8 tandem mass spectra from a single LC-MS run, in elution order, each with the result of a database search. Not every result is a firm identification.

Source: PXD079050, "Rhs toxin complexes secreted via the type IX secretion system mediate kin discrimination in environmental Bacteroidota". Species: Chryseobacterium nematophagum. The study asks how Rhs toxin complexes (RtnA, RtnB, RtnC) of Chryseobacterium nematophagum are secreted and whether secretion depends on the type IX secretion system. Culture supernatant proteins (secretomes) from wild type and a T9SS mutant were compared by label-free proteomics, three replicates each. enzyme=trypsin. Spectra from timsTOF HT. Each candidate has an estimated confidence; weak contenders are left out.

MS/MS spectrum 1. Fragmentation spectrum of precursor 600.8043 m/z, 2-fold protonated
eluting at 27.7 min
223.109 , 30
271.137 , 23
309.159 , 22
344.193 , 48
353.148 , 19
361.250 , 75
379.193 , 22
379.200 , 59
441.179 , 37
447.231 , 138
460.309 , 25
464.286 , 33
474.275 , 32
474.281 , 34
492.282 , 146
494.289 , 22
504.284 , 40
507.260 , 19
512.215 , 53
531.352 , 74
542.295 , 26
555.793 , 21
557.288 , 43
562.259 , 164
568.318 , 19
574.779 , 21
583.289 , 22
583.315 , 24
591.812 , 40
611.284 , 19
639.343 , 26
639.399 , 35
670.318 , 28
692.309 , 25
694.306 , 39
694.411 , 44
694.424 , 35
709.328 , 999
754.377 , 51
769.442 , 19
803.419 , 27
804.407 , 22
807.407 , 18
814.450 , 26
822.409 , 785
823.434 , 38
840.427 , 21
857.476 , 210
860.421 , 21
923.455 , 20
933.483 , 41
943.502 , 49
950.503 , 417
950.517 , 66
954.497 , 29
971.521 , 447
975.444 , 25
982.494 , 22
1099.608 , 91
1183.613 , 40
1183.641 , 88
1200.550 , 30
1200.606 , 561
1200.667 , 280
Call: SYKIFDQSGR 99%
Error: +0.5 ppm
Explained intensity: 60%
Protein match: T9SS C-terminal target domain-containing protein (D1632_13610, A0A3M7L9H3)
Measured neutral mass: 1199.594 Da
Matched peaks:
223.109 , 30 = a2
271.137 , 23 = unassigned
309.159 , 22 = unassigned
344.193 , 48 = unassigned
353.148 , 19 = unassigned
361.250 , 75 = unassigned
379.193 , 22 = unassigned
379.200 , 59 = b3
441.179 , 37 = unassigned
447.231 , 138 = y4
460.309 , 25 = unassigned
464.286 , 33 = a4
474.275 , 32 = b4-18
474.281 , 34 = unassigned
492.282 , 146 = b4
494.289 , 22 = unassigned
504.284 , 40 = internal-KIFD
507.260 , 19 = unassigned
512.215 , 53 = unassigned
531.352 , 74 = unassigned
542.295 , 26 = unassigned
555.793 , 21 = unassigned
557.288 , 43 = y9^2
562.259 , 164 = y5
568.318 , 19 = unassigned
574.779 , 21 = unassigned
583.289 , 22 = unassigned
583.315 , 24 = unassigned
591.812 , 40 = unassigned
611.284 , 19 = unassigned
639.343 , 26 = b5
639.399 , 35 = unassigned
670.318 , 28 = unassigned
692.309 , 25 = unassigned
694.306 , 39 = unassigned
694.411 , 44 = unassigned
694.424 , 35 = unassigned
709.328 , 999 = y6
754.377 , 51 = b6
769.442 , 19 = unassigned
803.419 , 27 = unassigned
804.407 , 22 = y7-18
807.407 , 18 = unassigned
814.450 , 26 = unassigned
822.409 , 785 = y7
823.434 , 38 = unassigned
840.427 , 21 = unassigned
857.476 , 210 = unassigned
860.421 , 21 = unassigned
923.455 , 20 = unassigned
933.483 , 41 = y8-17
943.502 , 49 = unassigned
950.503 , 417 = y8
950.517 , 66 = unassigned
954.497 , 29 = unassigned
971.521 , 447 = unassigned
975.444 , 25 = unassigned
982.494 , 22 = unassigned
1099.608 , 91 = unassigned
1183.613 , 40 = unassigned
1183.641 , 88 = unassigned
1200.550 , 30 = unassigned
1200.606 , 561 = prec
1200.667 , 280 = unassigned
Another precursor seems to contribute: TKNYYAVTLK [z=2] - b3 (344.193); y4 (460.309); y5 (531.352); b5 (670.318); y6 (694.411); b7 (840.427); y7 (857.476); y8 (971.521); y9 (1099.608)

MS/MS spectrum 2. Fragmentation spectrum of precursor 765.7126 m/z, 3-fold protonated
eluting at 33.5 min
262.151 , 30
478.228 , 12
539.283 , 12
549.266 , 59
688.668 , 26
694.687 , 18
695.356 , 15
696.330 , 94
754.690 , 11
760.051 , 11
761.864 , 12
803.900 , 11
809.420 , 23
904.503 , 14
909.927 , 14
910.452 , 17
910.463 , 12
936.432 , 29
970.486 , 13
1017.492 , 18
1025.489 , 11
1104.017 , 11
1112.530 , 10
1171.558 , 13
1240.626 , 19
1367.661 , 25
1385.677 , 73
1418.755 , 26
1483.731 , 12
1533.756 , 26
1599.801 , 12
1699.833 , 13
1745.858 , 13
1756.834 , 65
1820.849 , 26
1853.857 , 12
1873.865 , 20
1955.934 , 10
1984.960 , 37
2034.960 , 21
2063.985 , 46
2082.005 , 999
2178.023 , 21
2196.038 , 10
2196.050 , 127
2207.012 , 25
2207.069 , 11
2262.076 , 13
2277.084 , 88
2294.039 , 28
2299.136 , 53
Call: VNPLDGSEKDKSDTLFATDSR 99%
Error: +5.8 ppm
Explained intensity: 71%
Protein match: RHS repeat-associated core domain-containing protein (D1632_12645, A0A3M7L6U1)
Measured neutral mass: 2294.116 Da
Matched peaks:
262.151 , 30 = y2
478.228 , 12 = y4
539.283 , 12 = b5
549.266 , 59 = y5
688.668 , 26 = unassigned
694.687 , 18 = unassigned
695.356 , 15 = unassigned
696.330 , 94 = y6
754.690 , 11 = unassigned
760.051 , 11 = unassigned
761.864 , 12 = unassigned
803.900 , 11 = unassigned
809.420 , 23 = y7
904.503 , 14 = unassigned
909.927 , 14 = unassigned
910.452 , 17 = unassigned
910.463 , 12 = y8
936.432 , 29 = y17^2
970.486 , 13 = unassigned
1017.492 , 18 = b19^2
1025.489 , 11 = y9
1104.017 , 11 = unassigned
1112.530 , 10 = y10
1171.558 , 13 = unassigned
1240.626 , 19 = y11
1367.661 , 25 = b13-18
1385.677 , 73 = b13
1418.755 , 26 = unassigned
1483.731 , 12 = y13
1533.756 , 26 = unassigned
1599.801 , 12 = b15
1699.833 , 13 = y15
1745.858 , 13 = unassigned
1756.834 , 65 = y16
1820.849 , 26 = unassigned
1853.857 , 12 = y17-18
1873.865 , 20 = unassigned
1955.934 , 10 = unassigned
1984.960 , 37 = y18
2034.960 , 21 = unassigned
2063.985 , 46 = y19-18
2082.005 , 999 = y19
2178.023 , 21 = y20-18
2196.038 , 10 = y20
2196.050 , 127 = unassigned
2207.012 , 25 = unassigned
2207.069 , 11 = unassigned
2262.076 , 13 = unassigned
2277.084 , 88 = unassigned
2294.039 , 28 = unassigned
2299.136 , 53 = unassigned

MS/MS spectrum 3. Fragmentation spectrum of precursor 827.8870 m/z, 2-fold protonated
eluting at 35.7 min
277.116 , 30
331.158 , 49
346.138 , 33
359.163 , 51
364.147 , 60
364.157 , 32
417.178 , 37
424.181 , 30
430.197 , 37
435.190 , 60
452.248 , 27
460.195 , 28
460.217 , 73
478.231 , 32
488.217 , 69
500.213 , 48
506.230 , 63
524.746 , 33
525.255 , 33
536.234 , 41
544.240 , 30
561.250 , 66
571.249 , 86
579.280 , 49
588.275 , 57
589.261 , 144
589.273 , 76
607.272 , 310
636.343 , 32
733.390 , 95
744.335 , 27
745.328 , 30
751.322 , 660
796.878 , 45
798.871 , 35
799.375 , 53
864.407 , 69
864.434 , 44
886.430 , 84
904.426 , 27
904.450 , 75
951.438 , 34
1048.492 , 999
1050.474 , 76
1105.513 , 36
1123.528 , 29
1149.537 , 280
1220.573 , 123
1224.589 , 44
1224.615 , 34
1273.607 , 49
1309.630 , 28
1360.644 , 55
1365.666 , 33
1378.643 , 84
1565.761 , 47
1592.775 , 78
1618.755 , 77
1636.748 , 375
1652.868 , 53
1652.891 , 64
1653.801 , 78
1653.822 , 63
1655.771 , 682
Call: GTGGSATTGTMPLNDFK 90%
Error: -4.5 ppm
Explained intensity: 6%
Protein match: T9SS C-terminal target domain-containing protein (D1632_13735, A0A3M7L7E2)
Measured neutral mass: 1653.759 Da
Matched peaks:
277.116 , 30 = unassigned
331.158 , 49 = unassigned
346.138 , 33 = unassigned
359.163 , 51 = unassigned
364.147 , 60 = unassigned
364.157 , 32 = unassigned
417.178 , 37 = unassigned
424.181 , 30 = unassigned
430.197 , 37 = unassigned
435.190 , 60 = unassigned
452.248 , 27 = unassigned
460.195 , 28 = unassigned
460.217 , 73 = unassigned
478.231 , 32 = unassigned
488.217 , 69 = unassigned
500.213 , 48 = unassigned
506.230 , 63 = y4-17
524.746 , 33 = unassigned
525.255 , 33 = unassigned
536.234 , 41 = unassigned
544.240 , 30 = unassigned
561.250 , 66 = unassigned
571.249 , 86 = unassigned
579.280 , 49 = unassigned
588.275 , 57 = unassigned
589.261 , 144 = unassigned
589.273 , 76 = unassigned
607.272 , 310 = unassigned
636.343 , 32 = y5
733.390 , 95 = y6
744.335 , 27 = unassigned
745.328 , 30 = unassigned
751.322 , 660 = unassigned
796.878 , 45 = unassigned
798.871 , 35 = unassigned
799.375 , 53 = y16^2
864.407 , 69 = unassigned
864.434 , 44 = y7
886.430 , 84 = unassigned
904.426 , 27 = unassigned
904.450 , 75 = unassigned
951.438 , 34 = unassigned
1048.492 , 999 = unassigned
1050.474 , 76 = unassigned
1105.513 , 36 = y10-18
1123.528 , 29 = y10
1149.537 , 280 = unassigned
1220.573 , 123 = unassigned
1224.589 , 44 = y11
1224.615 , 34 = unassigned
1273.607 , 49 = unassigned
1309.630 , 28 = unassigned
1360.644 , 55 = unassigned
1365.666 , 33 = unassigned
1378.643 , 84 = unassigned
1565.761 , 47 = unassigned
1592.775 , 78 = unassigned
1618.755 , 77 = unassigned
1636.748 , 375 = unassigned
1652.868 , 53 = unassigned
1652.891 , 64 = unassigned
1653.801 , 78 = unassigned
1653.822 , 63 = unassigned
1655.771 , 682 = unassigned

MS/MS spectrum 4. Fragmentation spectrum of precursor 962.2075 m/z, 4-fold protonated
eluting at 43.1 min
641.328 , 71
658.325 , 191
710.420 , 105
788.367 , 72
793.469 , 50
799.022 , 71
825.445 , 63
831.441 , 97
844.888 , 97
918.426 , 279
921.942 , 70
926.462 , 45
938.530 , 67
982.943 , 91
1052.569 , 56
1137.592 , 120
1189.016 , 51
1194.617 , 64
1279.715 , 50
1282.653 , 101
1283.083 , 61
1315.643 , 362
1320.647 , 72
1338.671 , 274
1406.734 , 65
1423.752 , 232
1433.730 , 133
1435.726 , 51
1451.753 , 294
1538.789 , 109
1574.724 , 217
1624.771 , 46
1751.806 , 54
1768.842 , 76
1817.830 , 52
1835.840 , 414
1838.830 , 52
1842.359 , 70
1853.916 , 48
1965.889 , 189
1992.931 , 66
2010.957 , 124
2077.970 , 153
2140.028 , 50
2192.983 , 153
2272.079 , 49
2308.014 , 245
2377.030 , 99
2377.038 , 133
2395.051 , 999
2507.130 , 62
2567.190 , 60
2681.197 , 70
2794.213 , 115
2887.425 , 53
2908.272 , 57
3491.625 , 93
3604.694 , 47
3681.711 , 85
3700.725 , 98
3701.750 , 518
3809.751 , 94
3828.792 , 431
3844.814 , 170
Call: GSPINKIDLNNDGISDDLEFNGSDPSYHPSISYHK 99%
Error: +5.0 ppm
Explained intensity: 75%
Protein match: Streptolysin O (D1632_04105, A0A3M7LGB3)
Measured neutral mass: 3844.801 Da
Matched peaks:
641.328 , 71 = b12^2
658.325 , 191 = y11^2
710.420 , 105 = b7
788.367 , 72 = unassigned
793.469 , 50 = unassigned
799.022 , 71 = y21^3
825.445 , 63 = b8
831.441 , 97 = y7
844.888 , 97 = y15^2
918.426 , 279 = y16^2
921.942 , 70 = unassigned
926.462 , 45 = unassigned
938.530 , 67 = b9
982.943 , 91 = y17^2
1052.569 , 56 = b10
1137.592 , 120 = unassigned
1189.016 , 51 = y21-18^2
1194.617 , 64 = unassigned
1279.715 , 50 = unassigned
1282.653 , 101 = unassigned
1283.083 , 61 = y23^2
1315.643 , 362 = y11
1320.647 , 72 = b13-18
1338.671 , 274 = b13
1406.734 , 65 = unassigned
1423.752 , 232 = a14
1433.730 , 133 = b14-18
1435.726 , 51 = unassigned
1451.753 , 294 = b14
1538.789 , 109 = b15
1574.724 , 217 = y14
1624.771 , 46 = unassigned
1751.806 , 54 = b17-17
1768.842 , 76 = b17
1817.830 , 52 = y16-18
1835.840 , 414 = y16
1838.830 , 52 = unassigned
1842.359 , 70 = y33-18^2
1853.916 , 48 = unassigned
1965.889 , 189 = unassigned
1992.931 , 66 = b19-18
2010.957 , 124 = b19
2077.970 , 153 = y18
2140.028 , 50 = b20-18
2192.983 , 153 = y19
2272.079 , 49 = b21
2308.014 , 245 = y20
2377.030 , 99 = unassigned
2377.038 , 133 = y21-18
2395.051 , 999 = y21
2507.130 , 62 = unassigned
2567.190 , 60 = unassigned
2681.197 , 70 = unassigned
2794.213 , 115 = y25
2887.425 , 53 = unassigned
2908.272 , 57 = y26
3491.625 , 93 = y31
3604.694 , 47 = y32
3681.711 , 85 = b34-18
3700.725 , 98 = unassigned
3701.750 , 518 = y33
3809.751 , 94 = unassigned
3828.792 , 431 = unassigned
3844.814 , 170 = unassigned

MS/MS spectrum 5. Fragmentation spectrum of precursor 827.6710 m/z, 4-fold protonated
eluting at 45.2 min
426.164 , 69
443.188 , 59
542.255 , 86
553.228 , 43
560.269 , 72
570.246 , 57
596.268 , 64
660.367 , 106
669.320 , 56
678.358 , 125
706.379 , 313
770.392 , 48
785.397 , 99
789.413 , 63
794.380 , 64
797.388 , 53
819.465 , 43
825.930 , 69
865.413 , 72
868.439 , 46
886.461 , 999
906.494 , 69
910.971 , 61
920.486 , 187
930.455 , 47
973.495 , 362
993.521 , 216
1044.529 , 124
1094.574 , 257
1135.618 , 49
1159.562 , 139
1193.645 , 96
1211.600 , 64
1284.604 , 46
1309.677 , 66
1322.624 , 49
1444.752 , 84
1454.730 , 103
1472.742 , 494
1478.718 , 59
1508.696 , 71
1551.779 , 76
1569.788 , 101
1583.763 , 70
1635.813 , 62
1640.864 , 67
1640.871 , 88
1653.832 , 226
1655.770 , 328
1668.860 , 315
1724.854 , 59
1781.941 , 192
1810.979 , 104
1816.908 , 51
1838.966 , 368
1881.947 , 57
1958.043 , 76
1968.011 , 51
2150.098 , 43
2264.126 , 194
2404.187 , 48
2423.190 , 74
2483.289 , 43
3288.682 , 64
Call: IADHLQKESISSYPVLGFYDASPENTQVAK 99%
Error: +4.2 ppm
Explained intensity: 62%
Measured neutral mass: 3306.655 Da
Matched peaks:
426.164 , 69 = internal-FYD
443.188 , 59 = unassigned
542.255 , 86 = unassigned
553.228 , 43 = unassigned
560.269 , 72 = unassigned
570.246 , 57 = unassigned
596.268 , 64 = unassigned
660.367 , 106 = y6
669.320 , 56 = internal-PENTQV
678.358 , 125 = b6
706.379 , 313 = unassigned
770.392 , 48 = unassigned
785.397 , 99 = b14^2
789.413 , 63 = y7
794.380 , 64 = unassigned
797.388 , 53 = unassigned
819.465 , 43 = unassigned
825.930 , 69 = b15-18^2
865.413 , 72 = unassigned
868.439 , 46 = unassigned
886.461 , 999 = y8
906.494 , 69 = unassigned
910.971 , 61 = b17-18^2
920.486 , 187 = unassigned
930.455 , 47 = unassigned
973.495 , 362 = y9
993.521 , 216 = b18^2
1044.529 , 124 = y10
1094.574 , 257 = unassigned
1135.618 , 49 = b10
1159.562 , 139 = y11
1193.645 , 96 = unassigned
1211.600 , 64 = b22^2
1284.604 , 46 = unassigned
1309.677 , 66 = b12
1322.624 , 49 = y12
1444.752 , 84 = a13
1454.730 , 103 = b13-18
1472.742 , 494 = b13
1478.718 , 59 = unassigned
1508.696 , 71 = y14-18
1551.779 , 76 = b14-18
1569.788 , 101 = b14
1583.763 , 70 = unassigned
1635.813 , 62 = unassigned
1640.864 , 67 = a15
1640.871 , 88 = unassigned
1653.832 , 226 = unassigned
1655.770 , 328 = unassigned
1668.860 , 315 = b15
1724.854 , 59 = unassigned
1781.941 , 192 = b16
1810.979 , 104 = a17
1816.908 , 51 = unassigned
1838.966 , 368 = b17
1881.947 , 57 = unassigned
1958.043 , 76 = unassigned
1968.011 , 51 = b18-18
2150.098 , 43 = unassigned
2264.126 , 194 = b20
2404.187 , 48 = b22-18
2423.190 , 74 = unassigned
2483.289 , 43 = unassigned
3288.682 , 64 = unassigned
Another precursor seems to contribute: GTSGSAVTSSIPLSDFK [z=2] - b7 (560.269); y6 (706.379); y7 (819.465); y8 (906.494); y10 (1094.574); y11 (1193.645)

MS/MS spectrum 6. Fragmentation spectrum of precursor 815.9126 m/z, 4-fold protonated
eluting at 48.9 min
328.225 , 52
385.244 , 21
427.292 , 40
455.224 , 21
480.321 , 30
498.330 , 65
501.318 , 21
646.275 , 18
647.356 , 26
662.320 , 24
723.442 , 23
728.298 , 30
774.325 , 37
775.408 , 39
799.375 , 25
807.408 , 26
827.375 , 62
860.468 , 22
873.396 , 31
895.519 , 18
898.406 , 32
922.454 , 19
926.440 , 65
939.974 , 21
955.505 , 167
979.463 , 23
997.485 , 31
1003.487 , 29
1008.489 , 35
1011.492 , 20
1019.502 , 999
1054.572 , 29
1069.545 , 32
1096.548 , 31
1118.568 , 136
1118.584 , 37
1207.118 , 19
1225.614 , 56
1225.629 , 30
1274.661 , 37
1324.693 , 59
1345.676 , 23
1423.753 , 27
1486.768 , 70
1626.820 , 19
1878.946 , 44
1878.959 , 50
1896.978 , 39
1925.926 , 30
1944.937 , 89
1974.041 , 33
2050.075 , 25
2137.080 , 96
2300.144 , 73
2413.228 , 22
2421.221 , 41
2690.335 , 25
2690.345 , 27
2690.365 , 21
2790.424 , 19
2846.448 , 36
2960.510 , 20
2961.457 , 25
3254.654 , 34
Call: GEIDGVNYLYYNNSINKWELTC[Carbamidomethyl]IPTKR 90%
Error: +7.4 ppm
Explained intensity: 12%
Measured neutral mass: 3259.621 Da
Matched peaks:
328.225 , 52 = unassigned
385.244 , 21 = unassigned
427.292 , 40 = unassigned
455.224 , 21 = unassigned
480.321 , 30 = unassigned
498.330 , 65 = unassigned
501.318 , 21 = y4
646.275 , 18 = unassigned
647.356 , 26 = unassigned
662.320 , 24 = unassigned
723.442 , 23 = unassigned
728.298 , 30 = unassigned
774.325 , 37 = unassigned
775.408 , 39 = unassigned
799.375 , 25 = unassigned
807.408 , 26 = unassigned
827.375 , 62 = unassigned
860.468 , 22 = unassigned
873.396 , 31 = unassigned
895.519 , 18 = unassigned
898.406 , 32 = unassigned
922.454 , 19 = unassigned
926.440 , 65 = unassigned
939.974 , 21 = unassigned
955.505 , 167 = unassigned
979.463 , 23 = b17^2
997.485 , 31 = unassigned
1003.487 , 29 = unassigned
1008.489 , 35 = unassigned
1011.492 , 20 = unassigned
1019.502 , 999 = unassigned
1054.572 , 29 = unassigned
1069.545 , 32 = unassigned
1096.548 , 31 = unassigned
1118.568 , 136 = unassigned
1118.584 , 37 = unassigned
1207.118 , 19 = y19^2
1225.614 , 56 = unassigned
1225.629 , 30 = unassigned
1274.661 , 37 = unassigned
1324.693 , 59 = unassigned
1345.676 , 23 = y21^2
1423.753 , 27 = unassigned
1486.768 , 70 = unassigned
1626.820 , 19 = unassigned
1878.946 , 44 = unassigned
1878.959 , 50 = unassigned
1896.978 , 39 = unassigned
1925.926 , 30 = unassigned
1944.937 , 89 = unassigned
1974.041 , 33 = y16
2050.075 , 25 = unassigned
2137.080 , 96 = y17
2300.144 , 73 = y18
2413.228 , 22 = y19
2421.221 , 41 = unassigned
2690.335 , 25 = y21
2690.345 , 27 = unassigned
2690.365 , 21 = unassigned
2790.424 , 19 = unassigned
2846.448 , 36 = y23
2960.510 , 20 = unassigned
2961.457 , 25 = y24
3254.654 , 34 = unassigned

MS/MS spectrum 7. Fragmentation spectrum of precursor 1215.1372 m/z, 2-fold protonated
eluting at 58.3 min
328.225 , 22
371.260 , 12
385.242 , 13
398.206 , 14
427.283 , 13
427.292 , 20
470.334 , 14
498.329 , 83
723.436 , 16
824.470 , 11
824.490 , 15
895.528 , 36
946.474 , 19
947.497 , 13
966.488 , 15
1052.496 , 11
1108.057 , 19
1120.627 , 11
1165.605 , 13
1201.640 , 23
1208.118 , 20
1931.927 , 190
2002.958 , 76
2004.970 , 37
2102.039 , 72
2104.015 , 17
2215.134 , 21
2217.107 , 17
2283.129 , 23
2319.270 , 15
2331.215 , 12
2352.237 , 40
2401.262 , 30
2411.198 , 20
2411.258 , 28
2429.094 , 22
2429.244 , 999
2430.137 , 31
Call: TLIVGAQTAGC[Carbamidomethyl]VGVVPMQC[Carbamidomethyl]LQVK 55%
Measured neutral mass: 2428.260 Da
Matched peaks:
328.225 , 22 = b3
371.260 , 12 = unassigned
385.242 , 13 = unassigned
398.206 , 14 = unassigned
427.283 , 13 = unassigned
427.292 , 20 = b4
470.334 , 14 = unassigned
498.329 , 83 = unassigned
723.436 , 16 = unassigned
824.470 , 11 = unassigned
824.490 , 15 = unassigned
895.528 , 36 = unassigned
946.474 , 19 = unassigned
947.497 , 13 = unassigned
966.488 , 15 = unassigned
1052.496 , 11 = unassigned
1108.057 , 19 = y21^2
1120.627 , 11 = unassigned
1165.605 , 13 = unassigned
1201.640 , 23 = y10
1208.118 , 20 = unassigned
1931.927 , 190 = unassigned
2002.958 , 76 = y19
2004.970 , 37 = unassigned
2102.039 , 72 = y20
2104.015 , 17 = unassigned
2215.134 , 21 = y21
2217.107 , 17 = unassigned
2283.129 , 23 = b22
2319.270 , 15 = unassigned
2331.215 , 12 = unassigned
2352.237 , 40 = unassigned
2401.262 , 30 = unassigned
2411.198 , 20 = unassigned
2411.258 , 28 = unassigned
2429.094 , 22 = unassigned
2429.244 , 999 = prec
2430.137 , 31 = unassigned

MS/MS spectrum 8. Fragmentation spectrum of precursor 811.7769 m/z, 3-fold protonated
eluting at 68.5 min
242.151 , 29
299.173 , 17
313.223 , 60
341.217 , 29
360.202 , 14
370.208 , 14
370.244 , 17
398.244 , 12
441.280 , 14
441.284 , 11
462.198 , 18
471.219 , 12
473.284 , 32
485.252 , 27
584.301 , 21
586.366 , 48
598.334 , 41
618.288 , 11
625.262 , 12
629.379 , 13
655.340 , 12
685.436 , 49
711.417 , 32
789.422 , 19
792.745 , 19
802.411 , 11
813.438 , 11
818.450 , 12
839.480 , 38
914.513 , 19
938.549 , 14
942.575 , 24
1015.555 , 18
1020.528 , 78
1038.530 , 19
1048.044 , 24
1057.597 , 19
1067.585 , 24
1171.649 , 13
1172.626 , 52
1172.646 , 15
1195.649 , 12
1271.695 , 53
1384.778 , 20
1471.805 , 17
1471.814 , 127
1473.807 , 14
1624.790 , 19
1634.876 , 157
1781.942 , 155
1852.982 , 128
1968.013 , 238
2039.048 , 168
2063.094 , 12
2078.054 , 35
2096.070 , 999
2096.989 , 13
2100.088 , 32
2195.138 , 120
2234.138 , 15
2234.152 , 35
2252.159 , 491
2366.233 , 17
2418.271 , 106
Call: ALNAPIDELTSLQEVQILYFR 90%
Error: +5.6 ppm
Explained intensity: 9%
Protein match: Uncharacterized protein (D1632_11755, A0A3M7L6F0)
Measured neutral mass: 2432.309 Da
Matched peaks:
242.151 , 29 = unassigned
299.173 , 17 = b3
313.223 , 60 = unassigned
341.217 , 29 = unassigned
360.202 , 14 = unassigned
370.208 , 14 = b4
370.244 , 17 = unassigned
398.244 , 12 = unassigned
441.280 , 14 = unassigned
441.284 , 11 = unassigned
462.198 , 18 = unassigned
471.219 , 12 = unassigned
473.284 , 32 = unassigned
485.252 , 27 = y3
584.301 , 21 = unassigned
586.366 , 48 = unassigned
598.334 , 41 = y4
618.288 , 11 = unassigned
625.262 , 12 = unassigned
629.379 , 13 = unassigned
655.340 , 12 = unassigned
685.436 , 49 = unassigned
711.417 , 32 = y5
789.422 , 19 = unassigned
792.745 , 19 = unassigned
802.411 , 11 = unassigned
813.438 , 11 = unassigned
818.450 , 12 = unassigned
839.480 , 38 = y6
914.513 , 19 = unassigned
938.549 , 14 = y7
942.575 , 24 = unassigned
1015.555 , 18 = unassigned
1020.528 , 78 = b10-18
1038.530 , 19 = b10
1048.044 , 24 = unassigned
1057.597 , 19 = unassigned
1067.585 , 24 = y8
1171.649 , 13 = unassigned
1172.626 , 52 = y20-18^2
1172.646 , 15 = unassigned
1195.649 , 12 = y9
1271.695 , 53 = unassigned
1384.778 , 20 = unassigned
1471.805 , 17 = unassigned
1471.814 , 127 = unassigned
1473.807 , 14 = unassigned
1624.790 , 19 = unassigned
1634.876 , 157 = unassigned
1781.942 , 155 = unassigned
1852.982 , 128 = unassigned
1968.013 , 238 = unassigned
2039.048 , 168 = unassigned
2063.094 , 12 = unassigned
2078.054 , 35 = unassigned
2096.070 , 999 = unassigned
2096.989 , 13 = unassigned
2100.088 , 32 = unassigned
2195.138 , 120 = unassigned
2234.138 , 15 = unassigned
2234.152 , 35 = unassigned
2252.159 , 491 = unassigned
2366.233 , 17 = unassigned
2418.271 , 106 = unassigned
Another precursor seems to contribute: ALGVGADAFYSLVDNEKVIIQGR [z=3] - b3 (242.151); b4 (341.217); y3 (360.202); y4 (473.284); b7 (584.301); y5 (586.366); b8 (655.340); y6 (685.436); b9 (802.411); y8 (942.575); y10 (1171.649)